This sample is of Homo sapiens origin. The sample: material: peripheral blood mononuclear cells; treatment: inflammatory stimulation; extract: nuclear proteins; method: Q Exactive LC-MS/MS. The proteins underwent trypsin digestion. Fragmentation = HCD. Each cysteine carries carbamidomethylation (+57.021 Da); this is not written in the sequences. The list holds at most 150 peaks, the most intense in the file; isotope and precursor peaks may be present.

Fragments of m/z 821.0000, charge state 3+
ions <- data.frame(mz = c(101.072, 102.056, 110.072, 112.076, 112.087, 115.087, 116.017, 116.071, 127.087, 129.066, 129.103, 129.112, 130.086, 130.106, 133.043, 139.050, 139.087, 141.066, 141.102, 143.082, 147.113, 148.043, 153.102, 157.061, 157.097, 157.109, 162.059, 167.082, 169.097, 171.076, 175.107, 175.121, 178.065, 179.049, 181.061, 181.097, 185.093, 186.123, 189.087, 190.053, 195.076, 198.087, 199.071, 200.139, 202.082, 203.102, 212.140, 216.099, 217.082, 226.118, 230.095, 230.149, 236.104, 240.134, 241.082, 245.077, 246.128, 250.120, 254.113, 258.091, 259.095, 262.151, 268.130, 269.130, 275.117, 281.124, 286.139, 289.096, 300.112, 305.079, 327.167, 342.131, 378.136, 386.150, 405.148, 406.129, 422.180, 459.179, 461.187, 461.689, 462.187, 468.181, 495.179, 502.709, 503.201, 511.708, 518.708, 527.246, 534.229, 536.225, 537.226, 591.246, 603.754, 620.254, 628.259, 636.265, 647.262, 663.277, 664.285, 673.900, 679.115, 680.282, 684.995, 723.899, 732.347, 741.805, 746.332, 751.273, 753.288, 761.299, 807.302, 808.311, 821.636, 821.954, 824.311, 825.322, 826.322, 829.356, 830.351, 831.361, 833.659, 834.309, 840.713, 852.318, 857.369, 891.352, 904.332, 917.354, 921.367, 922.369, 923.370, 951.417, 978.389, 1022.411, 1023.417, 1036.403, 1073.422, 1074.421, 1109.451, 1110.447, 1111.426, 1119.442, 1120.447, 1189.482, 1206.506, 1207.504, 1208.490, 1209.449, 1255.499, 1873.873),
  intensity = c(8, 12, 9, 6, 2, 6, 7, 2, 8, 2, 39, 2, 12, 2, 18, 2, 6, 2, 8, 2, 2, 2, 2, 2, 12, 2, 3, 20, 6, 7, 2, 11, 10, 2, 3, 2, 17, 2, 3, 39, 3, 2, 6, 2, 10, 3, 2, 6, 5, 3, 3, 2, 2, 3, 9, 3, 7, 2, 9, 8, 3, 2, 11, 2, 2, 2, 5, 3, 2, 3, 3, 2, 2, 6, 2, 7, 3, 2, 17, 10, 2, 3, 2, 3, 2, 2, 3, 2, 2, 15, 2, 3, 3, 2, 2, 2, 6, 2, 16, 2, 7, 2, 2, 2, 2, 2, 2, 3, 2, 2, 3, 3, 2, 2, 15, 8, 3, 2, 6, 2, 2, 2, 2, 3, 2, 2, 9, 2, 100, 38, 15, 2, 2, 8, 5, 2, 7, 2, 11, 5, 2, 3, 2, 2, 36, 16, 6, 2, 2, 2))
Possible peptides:
#1 (+42.01)-M(+15.99)DTKGCTTTNSPSTPCQNCSR [0.99]
Modifications: acetylation on the N-terminus and oxidation on M1 | Elemental formula: C92H153N31O40S4 | Monoisotopic mass: 2459.9774 Da | Precursor error: +0.3 ppm | Share of listed intensity explained: 68% | Backbone bonds with an ion: 18 of 20 | Neutral mass: 2459.978 Da | Stretches of unproven order: T8-N10
Fragment annotation: 175.12 is y(1), 262.15 is y(2), 422.18 is y(3), 536.23 is y(4), 664.29 is y(5), 824.31 is y(6), 921.37 is y(7), 461.19 is y(7) 2+, 1022.41 is y(8), 511.71 is y(8) 2+, 1109.45 is y(9), 1206.51 is y(10), 603.75 is y(10) 2+, 647.26 is y(11) 2+, 190.05 is b(1), 305.08 is b(2), 406.13 is b(3), 534.23 is b(4), 591.25 is b(5), 751.27 is b(6), 852.32 is b(7), 1255.50 is b(11), 628.26 is b(11) 2+, 157.11 is y(1)-H2O, 405.15 is y(3)-NH3, 807.30 is y(6)-NH3, 904.33 is y(7)-NH3, 502.71 is y(8)-H2O 2+, 503.20 is y(8)-NH3 2+, 1189.48 is y(10)-NH3, 241.08 is b(2)-CH4SO, 342.13 is b(3)-CH4SO, 527.25 is b(5)-CH4SO, 834.31 is b(7)-H2O, 468.18 is b(8)-H2O 2+, 1036.40 is b(9)-H2O, 518.71 is b(9)-H2O 2+, 162.06 is a(1), 378.14 is a(3), 157.10 is internal SP-CO, 167.08 is internal SP-H2O, 171.08 is internal ST-H2O, 175.11 is internal TT-CO, 185.09 is internal SP, 186.12 is internal KG, 189.09 is internal ST, 198.09 is internal TN-H2O, 199.07 is internal DT-H2O, 202.08 is internal NS, 203.10 is internal TT, 212.14 is internal TK-H2O, 216.10 is internal TN, 217.08 is internal DT, 230.10 is internal PC-CO, 230.15 is internal TK, 258.09 is internal PC, 268.13 is internal PST-H2O, 286.14 is internal PST, 289.10 is internal CQ, 386.15 is internal PCQ, 101.07 is immonium Q, 112.09 is immonium R-NH3, 133.04 is immonium C(cam), 259.10 is internal PC isotope, 461.69 is y(7) 2+ isotope, 462.19 is y(7) 2+ 2nd isotope, 537.23 is y(4) isotope, 808.31 is y(6)-NH3 isotope, 825.32 is y(6) isotope, 826.32 is y(6) 2nd isotope, 922.37 is y(7) isotope, 923.37 is y(7) 2nd isotope, 1023.42 is y(8) isotope, 1110.45 is y(9) isotope, 1207.50 is y(10) isotope